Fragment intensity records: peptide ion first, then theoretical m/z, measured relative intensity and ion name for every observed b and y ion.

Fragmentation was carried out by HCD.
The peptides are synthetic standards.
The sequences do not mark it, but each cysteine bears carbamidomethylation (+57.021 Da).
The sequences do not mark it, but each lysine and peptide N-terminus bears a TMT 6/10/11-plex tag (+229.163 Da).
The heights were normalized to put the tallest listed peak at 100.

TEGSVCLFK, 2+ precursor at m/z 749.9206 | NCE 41
331.218 | 49 = b1
376.276 | 70 = y1
460.260 | 49 = b2
517.282 | 39 = b3
523.344 | 51 = y2
604.314 | 100 = b4
636.428 | 24 = y3
703.382 | 47 = b5
796.459 | 33 = y4
863.413 | 65 = b6
895.527 | 8 = y5
976.497 | 17 = b7
982.559 | 5 = y6
1039.581 | 10 = y7
1123.566 | 6 = b8
1168.623 | 6 = y8

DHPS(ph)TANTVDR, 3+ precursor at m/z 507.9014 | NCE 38
175.119 | 31 = y1
241.632 | 7 = b2++
290.146 | 5 = y2
345.197 | 55 = b1
373.657 | 1 = b4++
388.698 | 1 = y7++
389.214 | 8 = y3
482.256 | 100 = b2
490.262 | 12 = y4
516.721 | 2 = b7++
520.724 | 3 = y9++
604.305 | 21 = y5
675.342 | 15 = y6
776.390 | 9 = y7

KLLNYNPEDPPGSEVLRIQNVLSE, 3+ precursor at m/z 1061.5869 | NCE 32
235.092 | 3 = y2
348.177 | 1 = y3
350.760 | 1 = b2++
407.302 | 3 = b3++
464.323 | 6 = b4++
545.855 | 9 = b5++
587.428 | 2 = b1
602.876 | 43 = b6++
651.403 | 3 = b7++
700.512 | 2 = b2
715.924 | 14 = b8++
770.920 | 1 = y14++
773.438 | 100 = b9++
813.596 | 2 = b3
819.446 | 33 = y15++
821.964 | 4 = b10++
927.639 | 4 = b4
958.532 | 2 = y8
990.008 | 3 = y18++
1056.573 | 2 = b15++
1071.616 | 1 = y9
1090.703 | 3 = b5
1204.745 | 12 = b6
1386.759 | 1 = y12
1430.841 | 1 = b8
1443.780 | 2 = y13
1540.833 | 4 = y14
1545.868 | 8 = b9
1637.886 | 14 = y15

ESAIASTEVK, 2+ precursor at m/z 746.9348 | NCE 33
359.213 | 76 = b1
376.276 | 100 = y1
446.245 | 38 = b2
475.344 | 60 = y2
517.282 | 83 = b3
604.387 | 16 = y3
630.366 | 64 = b4
701.403 | 36 = b5
705.434 | 17 = y4
788.435 | 13 = b6
792.466 | 31 = y5
863.504 | 40 = y6
889.483 | 6 = b7
976.588 | 16 = y7
1018.525 | 21 = b8
1047.625 | 8 = y8
1117.594 | 12 = b9
1134.657 | 18 = y9

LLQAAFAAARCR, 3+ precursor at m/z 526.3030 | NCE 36
175.119 | 31 = y1
246.129 | 2 = y3++
281.648 | 5 = y4++
317.166 | 8 = y5++
335.150 | 15 = y2
343.254 | 38 = b1
352.685 | 13 = y6++
426.219 | 14 = y7++
456.338 | 43 = b2
461.737 | 10 = y8++
491.251 | 3 = y3
497.256 | 12 = y9++
561.285 | 23 = y10++
562.288 | 11 = y4
584.397 | 70 = b3
617.827 | 57 = y11++
621.880 | 14 = b10++
633.325 | 15 = y5
655.434 | 92 = b4
701.895 | 14 = b11++
704.362 | 17 = y6
726.471 | 100 = b5
851.430 | 13 = y7
873.540 | 18 = b6
922.468 | 7 = y8
944.577 | 6 = b7
993.505 | 6 = y9
1015.614 | 2 = b8
1086.651 | 2 = b9
1121.563 | 3 = y10

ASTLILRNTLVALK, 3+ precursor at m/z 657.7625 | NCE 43
301.207 | 38 = b1
376.276 | 100 = y1
388.239 | 19 = b2
489.287 | 35 = b3
489.360 | 45 = y2
492.824 | 19 = b7++
549.845 | 5 = b8++
560.397 | 75 = y3
572.374 | 6 = y8++
600.369 | 14 = b9++
602.371 | 76 = b4
628.916 | 3 = y9++
656.911 | 17 = b10++
659.465 | 41 = y4
685.458 | 4 = y10++
706.445 | 16 = b11++
715.455 | 65 = b5
741.964 | 22 = b12++
772.549 | 12 = y5
792.524 | 3 = y12++
798.506 | 7 = b13++
828.539 | 18 = b6
836.040 | 8 = y13++
873.597 | 8 = y6
984.640 | 2 = b7
987.640 | 8 = y7
1098.683 | 1 = b8
1312.815 | 1 = b10
1411.883 | 2 = b11

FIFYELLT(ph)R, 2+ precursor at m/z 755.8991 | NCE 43
175.119 | 47 = y1
377.239 | 100 = b1
490.323 | 73 = b2
637.391 | 78 = b3
800.454 | 38 = b4
929.497 | 69 = b5
1042.581 | 12 = b6

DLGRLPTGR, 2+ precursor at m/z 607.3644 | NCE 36
175.119 | 22 = y1
232.140 | 3 = y2
336.206 | 6 = b4++
345.197 | 25 = b1
392.748 | 2 = b5++
430.241 | 12 = y4
435.269 | 100 = y8++
458.281 | 4 = b2
491.798 | 1 = b7++
515.303 | 3 = b3
520.309 | 9 = b8++
543.325 | 11 = y5
671.404 | 7 = b4
784.488 | 2 = b5
869.532 | 11 = y8
982.588 | 1 = b7

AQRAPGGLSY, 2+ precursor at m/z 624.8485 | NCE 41
182.081 | 100 = y1
269.113 | 88 = y2
301.207 | 44 = b1
377.232 | 5 = b5++
405.743 | 12 = b6++
429.266 | 47 = b2
434.254 | 63 = b7++
490.796 | 23 = b8++
534.312 | 26 = b9++
585.367 | 35 = b3
593.293 | 74 = y6
656.404 | 9 = b4
664.330 | 21 = y7
810.478 | 12 = b6
820.431 | 12 = y8
867.500 | 51 = b7
948.490 | 19 = y9
980.584 | 9 = b8

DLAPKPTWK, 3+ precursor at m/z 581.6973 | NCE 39
345.197 | 77 = b1
376.276 | 41 = y1
380.731 | 4 = y4++
458.281 | 60 = b2
492.318 | 77 = b5++
529.318 | 95 = b3
540.845 | 1 = b6++
559.360 | 6 = y5++
562.355 | 33 = y2
591.368 | 13 = b7++
607.887 | 91 = y6++
626.371 | 5 = b4
643.405 | 45 = y7++
663.403 | 13 = y3
684.408 | 8 = b8++
699.947 | 23 = y8++
760.456 | 100 = y4
983.629 | 3 = b5
1117.713 | 1 = y5
1214.766 | 3 = y6

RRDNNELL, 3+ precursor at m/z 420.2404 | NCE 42
132.102 | 43 = y1
245.186 | 4 = y2
271.690 | 25 = b2++
329.203 | 32 = b3++
386.225 | 32 = b4++
386.271 | 8 = b1
443.246 | 100 = b5++
507.768 | 26 = b6++
542.372 | 5 = b2

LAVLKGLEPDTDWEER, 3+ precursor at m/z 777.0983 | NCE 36
175.119 | 41 = y1
304.162 | 49 = y2
343.254 | 32 = b1
414.291 | 35 = b2
433.204 | 4 = y3
492.355 | 17 = b5++
513.360 | 28 = b3
520.865 | 25 = b6++
577.407 | 31 = b7++
619.283 | 100 = y4
626.444 | 18 = b4
641.929 | 87 = b8++
690.455 | 5 = b9++
734.310 | 2 = y5
747.968 | 44 = b10++
835.358 | 51 = y6
852.426 | 11 = y12++
856.006 | 77 = b12++
908.968 | 13 = y13++
949.045 | 11 = b13++
950.385 | 4 = y7
958.502 | 14 = y14++
994.020 | 25 = y15++
1013.567 | 19 = b14++
1047.438 | 59 = y8
1078.088 | 13 = b15++
1153.807 | 4 = b7
1176.480 | 13 = y9
1282.850 | 8 = b8
1289.564 | 5 = y10
1346.586 | 25 = y11
1703.844 | 4 = y12

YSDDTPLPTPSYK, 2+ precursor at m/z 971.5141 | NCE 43
376.276 | 49 = y1
393.234 | 37 = b1
480.266 | 13 = b2
539.339 | 26 = y2
595.292 | 46 = b3
626.371 | 11 = y3
710.319 | 100 = b4
723.424 | 70 = y4
811.367 | 21 = b5
824.472 | 8 = y5
908.420 | 7 = b6
921.524 | 20 = y6
1021.504 | 8 = b7
1131.661 | 2 = y8